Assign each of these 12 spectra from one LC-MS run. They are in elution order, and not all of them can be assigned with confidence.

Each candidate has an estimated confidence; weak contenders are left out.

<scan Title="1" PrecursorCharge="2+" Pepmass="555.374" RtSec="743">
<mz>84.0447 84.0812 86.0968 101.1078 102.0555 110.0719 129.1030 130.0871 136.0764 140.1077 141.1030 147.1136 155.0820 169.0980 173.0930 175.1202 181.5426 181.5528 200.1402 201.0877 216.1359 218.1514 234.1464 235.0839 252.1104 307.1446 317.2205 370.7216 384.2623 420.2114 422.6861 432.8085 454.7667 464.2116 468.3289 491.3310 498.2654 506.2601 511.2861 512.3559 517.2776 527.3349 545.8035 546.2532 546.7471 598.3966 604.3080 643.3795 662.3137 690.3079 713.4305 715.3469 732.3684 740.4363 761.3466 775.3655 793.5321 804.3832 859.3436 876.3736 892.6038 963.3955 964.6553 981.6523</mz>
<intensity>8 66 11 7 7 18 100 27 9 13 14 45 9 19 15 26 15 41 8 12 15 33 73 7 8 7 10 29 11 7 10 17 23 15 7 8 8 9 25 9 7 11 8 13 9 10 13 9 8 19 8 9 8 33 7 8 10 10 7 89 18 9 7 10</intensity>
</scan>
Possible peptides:
- KAK(+56.03)KPALVAK (80%)
Ions assigned: y1 +K (147.1136); y2 +A (218.1514); y3 +V (317.2205); y6 +PAL (598.3966); y9 +AK(+56.03)K (981.6523); y9^2+ (491.3310); b2 +KA (200.1402); b3 +K(+56.03) (384.2623); b4 +K (512.3559); b7 +PAL (793.5321); b8 +V (892.6038); y1-H2O (129.1030); y1-NH3 (130.0871); a1 (101.1078); imm. K-NH3 (84.0812); imm. L/I (86.0968)

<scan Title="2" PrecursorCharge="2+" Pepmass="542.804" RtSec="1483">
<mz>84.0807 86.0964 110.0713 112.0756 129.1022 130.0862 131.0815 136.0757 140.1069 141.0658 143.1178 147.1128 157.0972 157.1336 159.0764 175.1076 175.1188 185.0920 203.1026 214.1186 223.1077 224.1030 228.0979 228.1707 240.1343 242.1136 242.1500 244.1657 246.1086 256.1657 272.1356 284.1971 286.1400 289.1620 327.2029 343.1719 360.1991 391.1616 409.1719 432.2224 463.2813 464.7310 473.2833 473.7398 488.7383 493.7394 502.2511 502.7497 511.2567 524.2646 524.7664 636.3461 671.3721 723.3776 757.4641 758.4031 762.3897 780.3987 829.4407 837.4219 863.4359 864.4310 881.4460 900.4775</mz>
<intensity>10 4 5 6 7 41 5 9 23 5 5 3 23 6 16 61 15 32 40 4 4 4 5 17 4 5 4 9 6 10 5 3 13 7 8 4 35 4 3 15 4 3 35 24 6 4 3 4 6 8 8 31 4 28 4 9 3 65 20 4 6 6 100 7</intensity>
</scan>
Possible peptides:
- K(+56.03)AASGEGK(+56.03)PK (90%)
PTMs: propionylation on K1 and propionylation on K8; Theoretical neutral mass: 1083.5924 Da; Species: Homo sapiens; Residues whose order the peaks leave open: G5-K8
Ions assigned: y1 +K (147.1128); y2 +P (244.1657); y6 (671.3721); y7 +S (758.4031); y8 +A (829.4407); y9 +A (900.4775); b2 +K(+56.03)A (256.1657); b3 +A (327.2029); y1-H2O (129.1022); y1-NH3 (130.0862); a1 (157.1336); a2 (228.1707); imm. K-NH3 (84.0807)

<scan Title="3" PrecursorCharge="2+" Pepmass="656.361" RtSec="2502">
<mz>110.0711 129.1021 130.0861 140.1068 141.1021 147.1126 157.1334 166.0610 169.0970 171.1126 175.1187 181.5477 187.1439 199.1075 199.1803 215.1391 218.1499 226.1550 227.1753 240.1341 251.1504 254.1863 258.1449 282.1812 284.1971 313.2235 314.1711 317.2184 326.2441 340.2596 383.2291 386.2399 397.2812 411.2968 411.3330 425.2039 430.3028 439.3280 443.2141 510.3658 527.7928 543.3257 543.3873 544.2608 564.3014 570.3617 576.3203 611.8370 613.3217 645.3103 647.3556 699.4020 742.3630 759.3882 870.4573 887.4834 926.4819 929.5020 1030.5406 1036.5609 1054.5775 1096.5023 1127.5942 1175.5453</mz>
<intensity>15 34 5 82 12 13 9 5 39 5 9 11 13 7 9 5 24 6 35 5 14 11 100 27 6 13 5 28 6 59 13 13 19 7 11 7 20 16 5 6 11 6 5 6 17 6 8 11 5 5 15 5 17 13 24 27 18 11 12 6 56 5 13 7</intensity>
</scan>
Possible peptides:
- (+56.03)-KPTTEEK(+56.03)KPAA (80%)
- K(+56.03)PTTEEKK(+56.03)PAA (5%)
These differ only in where the modification sits.
Species: Homo sapiens
Ions assigned, assuming the first: y3 +PAA (258.1449); y4 +K (386.2399); y5 +K(+56.03) (570.3617); y6 +E (699.4020); y8 +TE (929.5020); y9 +T (1030.5406); y10 +P (1127.5942); y10^2+ (564.3014); b2 +(+56.03)-KP (282.1812); b3 +T (383.2291); b5 +TE (613.3217); b6 +E (742.3630); b7 +K(+56.03) (926.4819); b8 +K (1054.5775); b8^2+ (527.7928); b9^2+ +P (576.3203); b10^2+ +A (611.8370); y3-H2O (240.1341); b8-H2O (1036.5609); a1 (157.1334); a2 (254.1863); p-H2O^2+ (647.3556); internal EEK(+56.03)-H2O (425.2039); internal EEK(+56.03) (443.2141); internal TEEK(+56.03) (544.2608)

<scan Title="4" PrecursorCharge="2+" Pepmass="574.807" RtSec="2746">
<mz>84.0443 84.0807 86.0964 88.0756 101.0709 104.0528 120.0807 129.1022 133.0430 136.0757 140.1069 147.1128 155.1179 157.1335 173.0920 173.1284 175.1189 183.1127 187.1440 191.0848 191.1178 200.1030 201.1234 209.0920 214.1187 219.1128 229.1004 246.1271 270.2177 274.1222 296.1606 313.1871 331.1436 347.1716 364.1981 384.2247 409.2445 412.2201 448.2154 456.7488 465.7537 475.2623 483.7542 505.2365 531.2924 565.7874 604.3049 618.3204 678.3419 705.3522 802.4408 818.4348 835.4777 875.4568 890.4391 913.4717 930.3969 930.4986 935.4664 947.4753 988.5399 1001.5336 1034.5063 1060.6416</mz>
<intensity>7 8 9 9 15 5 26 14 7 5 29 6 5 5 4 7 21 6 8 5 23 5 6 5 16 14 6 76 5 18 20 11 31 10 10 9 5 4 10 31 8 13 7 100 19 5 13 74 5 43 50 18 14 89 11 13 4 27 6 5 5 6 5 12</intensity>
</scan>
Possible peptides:
- FAQK(+56.03)IGGSER (90%)
PTMs: propionylation on K4; Theoretical neutral mass: 1147.5986 Da; Species: Homo sapiens; Residues whose order the peaks leave open: G7-E9
Ions assigned: y1 +R (175.1189); y4 +GSE (448.2154); y5 +G (505.2365); y6 +I (618.3204); y7 +K(+56.03) (802.4408); y8 +Q (930.4986); y8^2+ (465.7537); y9 +A (1001.5336); b2 +FA (219.1128); b3 +Q (347.1716); b4 +K(+56.03) (531.2924); y8-NH3 (913.4717); y8-H2O^2+ (456.7488); a2 (191.1178); internal AQ (200.1030); internal QK(+56.03) (313.1871); internal AQK(+56.03) (384.2247); imm. E-H2O (84.0443); imm. L/I (86.0964); imm. Q (101.0709); imm. F (120.0807)

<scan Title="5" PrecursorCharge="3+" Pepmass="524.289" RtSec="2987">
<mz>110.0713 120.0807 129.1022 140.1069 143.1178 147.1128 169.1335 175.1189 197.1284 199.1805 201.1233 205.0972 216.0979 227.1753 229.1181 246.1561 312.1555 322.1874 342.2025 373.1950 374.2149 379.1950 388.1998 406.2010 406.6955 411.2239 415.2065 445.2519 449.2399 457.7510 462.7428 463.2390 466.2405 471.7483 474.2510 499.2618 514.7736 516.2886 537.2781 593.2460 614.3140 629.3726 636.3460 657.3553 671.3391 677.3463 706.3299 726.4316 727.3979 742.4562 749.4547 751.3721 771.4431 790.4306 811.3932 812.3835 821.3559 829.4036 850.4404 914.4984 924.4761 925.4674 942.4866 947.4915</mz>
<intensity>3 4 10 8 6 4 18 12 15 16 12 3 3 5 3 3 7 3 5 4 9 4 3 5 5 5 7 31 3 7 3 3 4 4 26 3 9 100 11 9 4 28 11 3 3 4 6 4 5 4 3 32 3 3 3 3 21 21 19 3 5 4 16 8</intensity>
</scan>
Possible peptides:
- NTK(+56.03)KEGDLIAAQAR (50%)
- NTKK(+56.03)EGDLIAAQAR (40%)
These differ only in where the modification sits.
Species: Homo sapiens
Ions assigned, assuming the first: y1 +R (175.1189); y2 +A (246.1561); y3 +Q (374.2149); y4 +A (445.2519); y5 +A (516.2886); y6 +I (629.3726); y7 +L (742.4562); y9 +GD (914.4984); y9^2+ (457.7510); b2 +NT (216.0979); b5 +K(+56.03)KE (657.3553); b7 +GD (829.4036); b7^2+ (415.2065); b8 +L (942.4866); b8^2+ (471.7483); y5-NH3 (499.2618); y9-NH3^2+ (449.2399); b7-H2O (811.3932); b7-NH3 (812.3835); b7-H2O^2+ (406.2010); b7-NH3^2+ (406.6955); b8-H2O (924.4761); b8-NH3 (925.4674); b8-H2O^2+ (462.7428); b8-NH3^2+ (463.2390); internal LI-CO (199.1805); internal DL-CO (201.1233); internal LI (227.1753); internal DL (229.1181); internal DLI (342.2025)

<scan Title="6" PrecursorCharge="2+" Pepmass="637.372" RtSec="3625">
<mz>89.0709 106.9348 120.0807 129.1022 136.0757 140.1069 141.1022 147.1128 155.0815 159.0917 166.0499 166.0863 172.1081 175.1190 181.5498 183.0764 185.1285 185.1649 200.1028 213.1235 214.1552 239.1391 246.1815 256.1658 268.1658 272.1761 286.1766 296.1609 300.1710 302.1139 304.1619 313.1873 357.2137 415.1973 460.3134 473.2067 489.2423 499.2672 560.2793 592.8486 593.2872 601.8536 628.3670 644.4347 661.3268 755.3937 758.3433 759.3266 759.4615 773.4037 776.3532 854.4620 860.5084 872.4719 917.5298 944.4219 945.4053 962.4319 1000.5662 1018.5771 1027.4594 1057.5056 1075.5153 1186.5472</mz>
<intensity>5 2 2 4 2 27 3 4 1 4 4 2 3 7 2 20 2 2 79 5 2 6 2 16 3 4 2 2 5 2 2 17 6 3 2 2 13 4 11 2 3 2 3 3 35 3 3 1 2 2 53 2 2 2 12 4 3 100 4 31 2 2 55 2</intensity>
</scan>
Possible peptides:
- AK(+56.03)TGTDK(+56.03)TLVK (90%)
PTMs: propionylation on K2 and propionylation on K7; Theoretical neutral mass: 1272.7289 Da; Species: Homo sapiens; Residues whose order the peaks leave open: T8-L9
Ions assigned: y1 +K (147.1128); y2 +V (246.1815); y4 +TL (460.3134); y5 +K(+56.03) (644.4347); y6 +D (759.4615); y7 +T (860.5084); y8 +G (917.5298); y9 +T (1018.5771); y10^2+ +K(+56.03) (601.8536); b2 +AK(+56.03) (256.1658); b3 +T (357.2137); y1-H2O (129.1022); y9-H2O (1000.5662); y10-H2O^2+ (592.8486); b2-NH3 (239.1391); p-H2O^2+ (628.3670)

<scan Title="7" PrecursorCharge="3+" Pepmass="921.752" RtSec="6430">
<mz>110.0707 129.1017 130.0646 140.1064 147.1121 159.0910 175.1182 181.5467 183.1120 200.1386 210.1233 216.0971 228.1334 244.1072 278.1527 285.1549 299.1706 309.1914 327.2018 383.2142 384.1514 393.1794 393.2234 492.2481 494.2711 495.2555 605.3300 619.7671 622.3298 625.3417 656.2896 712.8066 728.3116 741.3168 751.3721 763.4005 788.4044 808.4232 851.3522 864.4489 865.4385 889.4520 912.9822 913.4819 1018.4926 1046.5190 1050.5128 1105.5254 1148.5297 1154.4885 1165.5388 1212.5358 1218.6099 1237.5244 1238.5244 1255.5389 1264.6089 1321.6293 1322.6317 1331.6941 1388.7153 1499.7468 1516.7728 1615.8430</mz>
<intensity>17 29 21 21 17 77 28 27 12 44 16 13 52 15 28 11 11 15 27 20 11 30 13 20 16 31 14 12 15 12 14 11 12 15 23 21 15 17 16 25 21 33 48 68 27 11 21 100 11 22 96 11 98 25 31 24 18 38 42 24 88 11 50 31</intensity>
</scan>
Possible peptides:
- AK(+56.03)HTQENC(+57.02)ETWGVN(+0.98)GETGTLVDMK with an M+1 precursor (90%)
PTMs: propionylation on K2, carbamidomethylation on C8 and deamidation on N14; Theoretical neutral mass: 2761.2323 Da; Species: Homo sapiens; Residues whose order the peaks leave open: A1-H3, N7-E9, G15-E16, G18-T19
Ions assigned: y1 +K (147.1121); y2 +M (278.1527); y3 +D (393.1794); y4 +V (492.2481); y5 +L (605.3300); y7 +GT (763.4005); y8 +T (864.4489); y10 +GE (1050.5128); y11 +N(+0.98) (1165.5388); y12 +V (1264.6089); y13 +G (1321.6293); b3 +AK(+56.03)H (393.2234); b4 +T (494.2711); b5 +Q (622.3298); b6 +E (751.3721); b9 +NC(+57.02)E (1154.4885); b10 +T (1255.5389); y1-H2O (129.1017); b10-H2O (1237.5244); imm. H (110.0707); imm. W (159.0910); b10-H2O isotope (1238.5244); y13 isotope (1322.6317)

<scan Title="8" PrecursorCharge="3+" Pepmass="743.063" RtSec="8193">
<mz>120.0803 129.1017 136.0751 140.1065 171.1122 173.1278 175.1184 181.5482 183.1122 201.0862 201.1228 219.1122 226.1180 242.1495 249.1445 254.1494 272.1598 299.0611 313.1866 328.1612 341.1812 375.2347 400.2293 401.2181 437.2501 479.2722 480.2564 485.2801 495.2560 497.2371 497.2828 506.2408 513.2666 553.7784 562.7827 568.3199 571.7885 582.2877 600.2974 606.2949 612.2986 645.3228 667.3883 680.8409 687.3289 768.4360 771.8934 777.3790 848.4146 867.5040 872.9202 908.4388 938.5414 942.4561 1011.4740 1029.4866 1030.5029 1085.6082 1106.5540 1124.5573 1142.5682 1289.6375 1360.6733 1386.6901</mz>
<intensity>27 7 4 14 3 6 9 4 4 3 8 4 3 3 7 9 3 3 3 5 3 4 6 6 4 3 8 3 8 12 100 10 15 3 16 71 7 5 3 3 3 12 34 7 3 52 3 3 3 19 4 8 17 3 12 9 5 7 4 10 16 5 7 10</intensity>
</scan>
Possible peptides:
- EAAGK(+56.03)SSGPTSLFAVTVAPPGAR (55%)
Ions assigned: y1 +R (175.1184); y4 +PGA (400.2293); y5 +P (497.2828); y5^2+ (249.1445); y6 +A (568.3199); y7 +V (667.3883); y8 +T (768.4360); y9 +V (867.5040); y10 +A (938.5414); y11 +F (1085.6082); b2 +EA (201.0862); b5 +AGK(+56.03) (513.2666); b6 +S (600.2974); b7 +S (687.3289); b10 +GPT (942.4561); b11 +S (1029.4866); b12 +L (1142.5682); b12^2+ (571.7885); b13 +F (1289.6375); b13^2+ (645.3228); b14 +A (1360.6733); b14^2+ (680.8409); y5-NH3 (480.2564); b5-H2O (495.2560); b6-H2O (582.2877); b11-H2O (1011.4740); b11-H2O^2+ (506.2408); b12-H2O (1124.5573); b12-H2O^2+ (562.7827); b16-H2O^2+ (771.8934); internal AV (171.1122); internal SL-CO (173.1278); internal SL-H2O (183.1122); internal SL (201.1228); internal FA (219.1122); internal PGA (226.1180); internal GK(+56.03) (242.1495); internal K(+56.03)S-H2O (254.1494); internal K(+56.03)S (272.1598); internal AGK(+56.03) (313.1866); imm. F (120.0803)

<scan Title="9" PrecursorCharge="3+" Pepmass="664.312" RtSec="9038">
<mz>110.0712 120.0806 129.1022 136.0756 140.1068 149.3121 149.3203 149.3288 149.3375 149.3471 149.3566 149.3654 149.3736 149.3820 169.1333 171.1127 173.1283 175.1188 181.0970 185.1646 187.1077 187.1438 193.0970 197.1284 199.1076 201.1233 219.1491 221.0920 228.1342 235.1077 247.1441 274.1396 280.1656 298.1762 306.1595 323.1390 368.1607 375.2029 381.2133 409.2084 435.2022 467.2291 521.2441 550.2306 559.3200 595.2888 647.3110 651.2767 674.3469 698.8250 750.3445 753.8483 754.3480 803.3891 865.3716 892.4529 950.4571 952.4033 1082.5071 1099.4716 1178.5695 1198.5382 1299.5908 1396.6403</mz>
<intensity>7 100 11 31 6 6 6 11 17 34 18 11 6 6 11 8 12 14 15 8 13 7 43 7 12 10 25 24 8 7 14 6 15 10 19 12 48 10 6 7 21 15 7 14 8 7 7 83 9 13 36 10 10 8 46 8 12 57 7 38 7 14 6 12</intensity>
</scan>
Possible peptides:
- GYFVQPTVFSN(+0.98)VTDEMR (99%)
PTMs: deamidation on N11; Theoretical neutral mass: 1989.9142 Da; Species: Homo sapiens; Residues whose order the peaks leave open: G1-Y2
Ions assigned: y1 +R (175.1188); y2 +M (306.1595); y3 +E (435.2022); y4 +D (550.2306); y5 +T (651.2767); y6 +V (750.3445); y7 +N(+0.98) (865.3716); y8 +S (952.4033); y9 +F (1099.4716); y10 +V (1198.5382); y11 +T (1299.5908); y12 +P (1396.6403); y12^2+ (698.8250); b2 +GY (221.0920); b3 +F (368.1607); b4 +V (467.2291); b5 +Q (595.2888); b8 +PTV (892.4529); y13-H2O^2+ (753.8483); y14-H2O^2+ (803.3891); a2 (193.0970); internal PT-CO (171.1127); internal TV-CO (173.1283); internal PT-H2O (181.0970); internal PT (199.1076); internal TV (201.1233); internal FV-CO (219.1491); internal VQ (228.1342); internal FS (235.1077); internal FV (247.1441); internal PTV-H2O (280.1656); internal PTV (298.1762); internal FVQ (375.2029); imm. F (120.0806); imm. Y (136.0756); y13-H2O^2+ isotope (754.3480)

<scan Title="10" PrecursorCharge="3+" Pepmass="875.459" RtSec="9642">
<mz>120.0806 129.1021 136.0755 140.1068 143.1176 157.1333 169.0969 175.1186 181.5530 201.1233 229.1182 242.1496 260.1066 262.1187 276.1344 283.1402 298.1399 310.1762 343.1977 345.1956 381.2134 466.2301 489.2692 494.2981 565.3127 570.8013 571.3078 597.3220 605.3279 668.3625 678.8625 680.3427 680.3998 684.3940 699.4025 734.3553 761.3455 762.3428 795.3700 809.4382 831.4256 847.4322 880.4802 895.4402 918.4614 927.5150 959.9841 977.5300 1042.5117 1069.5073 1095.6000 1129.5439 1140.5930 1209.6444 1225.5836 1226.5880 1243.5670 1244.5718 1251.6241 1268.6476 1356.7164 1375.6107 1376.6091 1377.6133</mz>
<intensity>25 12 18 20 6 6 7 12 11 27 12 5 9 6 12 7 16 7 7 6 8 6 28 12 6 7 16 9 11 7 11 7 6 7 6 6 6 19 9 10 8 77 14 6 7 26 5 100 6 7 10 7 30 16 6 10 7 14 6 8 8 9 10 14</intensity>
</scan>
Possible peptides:
- DITGK(+56.03)LKDPANFQYPAESVLAYK (90%)
PTMs: propionylation on K5; Theoretical neutral mass: 2623.3534 Da; Species: Homo sapiens; Residues whose order the peaks leave open: D1-I2, T3-K5, K7-D8, P9-A10, S18-V19, Y22-K23
Ions assigned: y2 +YK (310.1762); y3 +A (381.2134); y4 +L (494.2981); y6 +SV (680.3998); y7 +E (809.4382); y8 +A (880.4802); y9 +P (977.5300); y9^2+ (489.2692); y10 +Y (1140.5930); y10^2+ (570.8013); y11 +Q (1268.6476); b2 +DI (229.1182); b5 +TGK(+56.03) (571.3078); b6 +L (684.3940); b8 +KD (927.5150); b10 +PA (1095.6000); b11 +N (1209.6444); b11^2+ (605.3279); b12 +F (1356.7164); b12^2+ (678.8625); y1-H2O (129.1021); y11-NH3 (1251.6241); a2 (201.1233); internal PA (169.0969); internal GK(+56.03) (242.1496); internal NF (262.1187); internal FQ (276.1344); internal PAN (283.1402); internal PAE (298.1399); internal TGK(+56.03) (343.1977); internal PAESVL (597.3220); imm. F (120.0806); imm. Y (136.0755)

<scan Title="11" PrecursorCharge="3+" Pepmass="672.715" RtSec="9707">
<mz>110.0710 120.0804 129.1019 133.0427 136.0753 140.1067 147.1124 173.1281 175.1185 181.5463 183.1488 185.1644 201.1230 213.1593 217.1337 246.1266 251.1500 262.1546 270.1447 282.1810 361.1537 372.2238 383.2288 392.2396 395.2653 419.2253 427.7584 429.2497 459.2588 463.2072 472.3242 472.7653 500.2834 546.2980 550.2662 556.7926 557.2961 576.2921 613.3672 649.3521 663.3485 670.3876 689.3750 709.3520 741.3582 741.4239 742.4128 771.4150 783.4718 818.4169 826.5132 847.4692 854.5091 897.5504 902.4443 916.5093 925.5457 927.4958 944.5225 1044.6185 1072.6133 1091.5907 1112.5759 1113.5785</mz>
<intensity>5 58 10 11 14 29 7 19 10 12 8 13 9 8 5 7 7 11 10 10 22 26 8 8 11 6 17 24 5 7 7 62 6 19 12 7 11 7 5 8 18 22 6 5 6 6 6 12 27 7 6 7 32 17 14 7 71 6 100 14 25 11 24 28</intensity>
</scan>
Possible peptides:
- TRIEGLLAAFPK(+56.03)LMNTGK (90%)
PTMs: propionylation on K12; Theoretical neutral mass: 2015.1238 Da; Species: Homo sapiens; Residues whose order the peaks leave open: T1-E4, G5-L6, N15-G17
Ions assigned: y1 +K (147.1124); y4 +NTG (419.2253); y5 +M (550.2662); y6 +L (663.3485); y7 +K(+56.03) (847.4692); y8 +P (944.5225); y8^2+ (472.7653); y9 +F (1091.5907); y9^2+ (546.2980); b4 (500.2834); b6 +GL (670.3876); b7 +L (783.4718); b7^2+ (392.2396); b8 +A (854.5091); b8^2+ (427.7584); b9 +A (925.5457); b10 +F (1072.6133); y1-H2O (129.1019); y8-NH3 (927.4958); a8 (826.5132); a9 (897.5504); a10 (1044.6185); internal PK(+56.03) (282.1810); internal PK(+56.03)L (395.2653); internal FPK(+56.03) (429.2497); imm. F (120.0804)

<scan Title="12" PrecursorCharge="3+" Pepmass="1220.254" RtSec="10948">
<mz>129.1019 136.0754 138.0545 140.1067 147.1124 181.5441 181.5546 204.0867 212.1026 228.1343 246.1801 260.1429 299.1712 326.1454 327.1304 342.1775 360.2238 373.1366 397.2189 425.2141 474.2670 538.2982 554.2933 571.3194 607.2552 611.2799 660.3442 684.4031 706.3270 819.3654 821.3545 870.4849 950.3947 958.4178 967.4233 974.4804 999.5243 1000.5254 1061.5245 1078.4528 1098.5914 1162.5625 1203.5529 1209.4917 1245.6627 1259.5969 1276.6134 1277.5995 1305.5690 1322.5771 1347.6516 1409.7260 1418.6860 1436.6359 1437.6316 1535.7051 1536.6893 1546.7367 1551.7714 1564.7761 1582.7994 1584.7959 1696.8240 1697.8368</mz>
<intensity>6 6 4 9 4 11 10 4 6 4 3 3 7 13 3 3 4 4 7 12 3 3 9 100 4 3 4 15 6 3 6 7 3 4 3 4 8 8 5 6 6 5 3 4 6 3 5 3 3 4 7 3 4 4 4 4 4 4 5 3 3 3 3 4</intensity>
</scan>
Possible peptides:
- MSMKEVDEQMLNVQNK(+56.03)NSSYFVEWIPNNVK with an M+1 precursor (90%)
PTMs: propionylation on K16; Theoretical neutral mass: 3656.7313 Da; Residues whose order the peaks leave open: M1-E5, N12-K16, S18-Y20
Ions assigned: y1 +K (147.1124); y2 +V (246.1801); y3 +N (360.2238); y4 +N (474.2670); y5 +P (571.3194); y6 +I (684.4031); y7 +W (870.4849); y8 +E (999.5243); y9 +V (1098.5914); y10 +F (1245.6627); y13 +SSY (1582.7994); y14 +N (1696.8240); b5 (607.2552); b6 +V (706.3270); b7 +D (821.3545); b8 +E (950.3947); b9 +Q (1078.4528); b10 +M (1209.4917); b11 +L (1322.5771); y1-H2O (129.1019); y5-NH3 (554.2933); y13-H2O (1564.7761); internal PN (212.1026); internal LN (228.1343); internal MK (260.1429); internal NK(+56.03) (299.1712); internal PNN (326.1454); internal NVQ (342.1775); internal DEQ (373.1366); internal PNNV (425.2141); imm. Y (136.0754); y8 isotope (1000.5254); y14 isotope (1697.8368)

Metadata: The study's record names Escherichia coli and Homo sapiens. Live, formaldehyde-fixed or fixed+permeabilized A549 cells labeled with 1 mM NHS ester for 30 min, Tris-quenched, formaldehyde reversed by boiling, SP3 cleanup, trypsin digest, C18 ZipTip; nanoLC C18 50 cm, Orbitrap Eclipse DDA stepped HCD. Sample conditions: strain: A549; material: cells; treatment: no fixation; dose: 1 mM labeling reagent; time: 30 min labeling; medium: Ham's F-12K with 10% FBS. Enzyme: trypsin. Acquisition details: instrument Orbitrap Eclipse, fragmentation HCD.